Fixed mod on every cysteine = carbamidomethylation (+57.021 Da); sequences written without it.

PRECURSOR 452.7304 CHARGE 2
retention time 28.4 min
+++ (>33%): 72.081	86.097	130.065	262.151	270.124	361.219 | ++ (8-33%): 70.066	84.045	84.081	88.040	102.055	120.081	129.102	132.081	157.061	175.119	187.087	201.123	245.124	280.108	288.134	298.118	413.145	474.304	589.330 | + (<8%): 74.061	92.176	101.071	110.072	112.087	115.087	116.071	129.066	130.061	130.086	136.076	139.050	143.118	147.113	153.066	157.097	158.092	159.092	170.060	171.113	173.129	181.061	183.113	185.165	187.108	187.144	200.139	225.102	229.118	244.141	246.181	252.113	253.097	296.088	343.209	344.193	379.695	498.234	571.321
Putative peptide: EWDLVSR (confident)
Elemental formula: C40H61N11O13 | Calculated mass: 903.4450 Da | Error: +1.3 ppm | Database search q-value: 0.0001 | Taxon: Aliivibrio salmonicida | Stretches of unproven order: E1-W2
Peak labels:
mz,ion
72.08,imm V
84.05,imm E-H2O
86.10,imm L/I
88.04,imm D
102.06,a1
112.09,imm R-NH3
158.09,y1-NH3
159.09,imm W
175.12,y1
187.11,VS internal
201.12,DL-CO internal
229.12,DL internal
244.14,y2-H2O
245.12,y2-NH3
262.15,y2
288.13,a2
298.12,b2-H2O
343.21,y3-H2O
344.19,y3-NH3
361.22,y3
379.70,y6-NH3 2+
413.15,b3-H2O
474.30,y4
571.32,y5-H2O
589.33,y5

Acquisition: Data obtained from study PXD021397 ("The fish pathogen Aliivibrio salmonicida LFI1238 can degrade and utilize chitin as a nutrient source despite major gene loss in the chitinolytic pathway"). Sample: Aliivibrio salmonicida LFI1238. Sample conditions: strain: LFI1238; medium: minimal medium with 1% beta-chitin as sole carbon source; time: mid-exponential phase. Enzyme: trypsin. Measured on Q Exactive (HCD).